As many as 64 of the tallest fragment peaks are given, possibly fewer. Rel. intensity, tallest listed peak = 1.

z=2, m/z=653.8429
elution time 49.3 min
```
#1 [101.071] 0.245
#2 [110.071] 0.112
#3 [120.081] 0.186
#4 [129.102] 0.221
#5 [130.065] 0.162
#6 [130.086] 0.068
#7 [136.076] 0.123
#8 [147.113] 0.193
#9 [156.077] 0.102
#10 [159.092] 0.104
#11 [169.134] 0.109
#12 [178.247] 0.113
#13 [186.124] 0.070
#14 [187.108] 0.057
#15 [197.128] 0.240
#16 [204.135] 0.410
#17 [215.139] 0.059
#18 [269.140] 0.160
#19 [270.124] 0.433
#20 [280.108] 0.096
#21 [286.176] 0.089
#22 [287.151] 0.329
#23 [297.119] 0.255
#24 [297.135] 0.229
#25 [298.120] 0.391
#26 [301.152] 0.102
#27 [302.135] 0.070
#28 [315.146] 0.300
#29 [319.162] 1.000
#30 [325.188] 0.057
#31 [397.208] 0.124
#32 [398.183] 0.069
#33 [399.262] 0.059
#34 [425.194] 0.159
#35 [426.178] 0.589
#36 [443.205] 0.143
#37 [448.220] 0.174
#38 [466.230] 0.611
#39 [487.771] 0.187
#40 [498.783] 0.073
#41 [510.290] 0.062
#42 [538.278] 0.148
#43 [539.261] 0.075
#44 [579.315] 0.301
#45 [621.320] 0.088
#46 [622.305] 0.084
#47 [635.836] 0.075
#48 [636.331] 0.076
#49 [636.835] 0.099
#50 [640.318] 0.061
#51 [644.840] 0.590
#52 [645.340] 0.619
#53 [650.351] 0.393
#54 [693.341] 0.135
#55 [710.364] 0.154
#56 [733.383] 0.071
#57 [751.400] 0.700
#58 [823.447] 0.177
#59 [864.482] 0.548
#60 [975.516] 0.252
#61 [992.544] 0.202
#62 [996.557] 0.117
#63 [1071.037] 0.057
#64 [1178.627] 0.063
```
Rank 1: QWQLTALFN(deam)GK, 50% or QWQITALFN(deam)GK, 50%
I/L variants: identical fragment masses.
Measured neutral mass: 1305.671 Da
Peak annotations, assuming the first: 319.162 = y3 | 751.400 = y7 | 645.340 = precursor-H2O++ iso1 | 466.230 = y4 | 644.840 = precursor-H2O++ | 426.178 = b3-NH3 | 864.482 = y8 | 204.135 = y2 | 650.351 = y6 | 298.120 = b2-NH3 | 287.151 = a2 | 579.315 = y5 | 315.146 = b2 | 975.516 = y9-NH3 | 101.071 = a1 | 197.128 = internal LT-H2O | 297.135 = b2-H2O | 129.102 = y1-H2O | 992.544 = y9 | 147.113 = y1 | 487.771 = y9-H2O++ | 120.081 = imm(F) | 823.447 = b7-H2O | 448.220 = y4-H2O | 425.194 = b3-H2O | 710.364 = b6-H2O | 538.278 = b4-H2O | 443.205 = b3 | 159.092 = imm(W) | 301.152 = y3-H2O | 286.176 = internal LTA | 539.261 = b4-NH3 | 733.383 = y7-H2O | 186.124 = y2-H2O | 302.135 = y3-NH3 | 130.086 = y1-NH3 | 1178.627 = y10 | 215.139 = internal LT | 399.262 = internal LTAL | 187.108 = y2-NH3

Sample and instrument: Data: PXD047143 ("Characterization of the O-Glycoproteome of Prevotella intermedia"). Biological source: Prevotella intermedia ATCC 25611 = DSM 20706. Sample details: strain: ATCC 25611. The sample was digested using trypsin. The instrument was Orbitrap Fusion Lumos.